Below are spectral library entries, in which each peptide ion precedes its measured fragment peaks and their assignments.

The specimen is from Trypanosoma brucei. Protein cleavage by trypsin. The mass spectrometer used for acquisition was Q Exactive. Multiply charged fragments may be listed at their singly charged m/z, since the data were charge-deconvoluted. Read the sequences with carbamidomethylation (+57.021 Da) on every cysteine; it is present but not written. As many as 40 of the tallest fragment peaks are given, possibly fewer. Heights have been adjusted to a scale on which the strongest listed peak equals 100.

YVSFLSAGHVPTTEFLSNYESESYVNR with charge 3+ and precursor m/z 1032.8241
983.444/100 (y(8)),
854.401/89 (y(7)),
1194.549/85,
136.076/75 (imm Y),
235.144/69 (a(2)),
1146.508/65 (y(9)),
638.329/59 (y(5)),
1307.632/53,
1347.588/49 (y(11)),
1061.540/49 (b(10)),
120.081/45 (imm F),
1800.960/45,
1260.544/42 (y(10)),
263.139/36 (b(2)),
289.163/28 (y(2)),
643.321/24,
799.408/24,
1460.650/21 (y(12)),
1005.463/20,
452.225/20,
767.366/19 (y(6)),
739.376/18,
388.231/17 (y(3)),
228.134/17,
1489.707/17,
1420.724/17,
1093.503/17,
175.119/16 (y(1)),
886.481/15,
859.479/15,
551.292/15 (y(4)),
1419.690/14,
1489.727/14 (b(14)),
1306.614/14,
1421.698/14,
757.403/13,
962.469/13 (b(9)),
1092.480/12,
530.234/12,
901.978/12
P(correct): 99%

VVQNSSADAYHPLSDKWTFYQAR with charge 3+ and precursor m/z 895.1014
1511.766/100 (y(12)),
171.150/54 (a(2)),
2357.099/53 (y(20)),
2467.141/45 (y(21)-H2O),
2243.052/38 (y(19)),
2468.112/37 (y(21)-NH3),
1997.938/28 (y(16)),
1648.817/25 (y(13)),
785.397/23 (y(6)),
971.466/23 (y(7)),
199.145/22 (b(2)),
2156.015/21 (y(18)),
101.072/19 (imm Q),
2069.972/19,
1882.916/18 (y(15)),
175.120/17 (y(1)),
129.103/16,
2451.115/15,
110.072/15 (imm H),
2340.062/12 (y(20)-NH3),
1099.559/11 (y(8)),
136.076/10 (imm Y),
454.230/10,
1630.806/10 (y(13)-H2O),
327.202/10 (b(3)),
617.287/9,
1301.620/9 (y(10)),
2485.134/9 (y(21)),
846.123/9,
1078.502/8 (y(18)^2),
1180.539/8,
228.135/8 (int VQ),
537.278/7 (y(4)),
1172.530/7 (b(11)),
1513.743/6,
1035.001/6 (y(17)^2),
159.092/6 (imm W),
226.082/5,
272.126/5,
957.375/5
P(correct): 99%

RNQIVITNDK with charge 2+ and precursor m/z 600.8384
1200.676/100 (precursor),
110.072/55,
129.103/36 (y(1)-H2O),
1198.562/34,
804.348/23,
147.113/17 (y(1)),
689.319/17,
130.087/16 (y(1)-NH3),
537.129/16,
251.103/15,
143.118/11,
611.361/11 (b(5)),
498.264/11,
724.443/10 (b(6)),
262.140/10 (y(2)),
102.055/9,
225.098/9,
157.134/9,
185.128/9,
136.076/8,
159.092/7,
404.249/6 (b(7)-H2O^2),
547.291/6,
696.456/5 (a(6)),
175.119/4,
351.203/4,
120.082/4,
1054.552/4 (b(9)),
466.611/4,
252.133/4,
472.311/3,
512.297/3 (b(4)),
788.896/3,
477.231/3 (y(4)),
559.291/3,
825.498/3 (b(7)),
592.820/2,
597.280/2,
197.128/2,
472.244/2
P(correct): 99%